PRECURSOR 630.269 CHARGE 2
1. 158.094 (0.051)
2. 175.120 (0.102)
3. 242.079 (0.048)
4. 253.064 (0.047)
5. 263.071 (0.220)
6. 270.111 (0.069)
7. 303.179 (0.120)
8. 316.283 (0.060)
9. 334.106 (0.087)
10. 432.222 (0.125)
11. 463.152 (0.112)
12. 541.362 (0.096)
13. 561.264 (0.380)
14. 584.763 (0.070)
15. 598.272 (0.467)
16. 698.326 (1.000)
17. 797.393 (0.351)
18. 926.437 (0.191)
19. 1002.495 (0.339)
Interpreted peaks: 175.120: y(1) +R, 303.179: y(2) +Q, 432.222: y(3) +E, 561.264: y(4) +E, 698.326: y(5) +H, 797.393: y(6) +V, 926.437: y(7) +E, 263.071: b(2) +M[Oxidation]D, 334.106: b(3) +A, 463.152: b(4) +E, 158.094: y(1)-NH3, 270.111: b(3)-CH4SO, 598.272: prec-CH4SO^2
Putative peptide: M[Oxidation]DAEVHEEQR
ID confidence: firm, 99%
Formula: C49H78N16O21S
Monoisotopic mass: 1258.5248 Da
Share of listed intensity explained: 83%
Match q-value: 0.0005
Termini: one end was not made by the enzyme
Stretches of unproven order: M1-D2

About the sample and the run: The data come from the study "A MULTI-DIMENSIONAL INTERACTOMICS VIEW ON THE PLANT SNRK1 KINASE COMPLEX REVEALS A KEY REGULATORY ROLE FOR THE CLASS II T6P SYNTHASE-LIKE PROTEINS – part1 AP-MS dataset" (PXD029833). Source organism: Arabidopsis thaliana. The protein sample was treated with trypsin for digestion.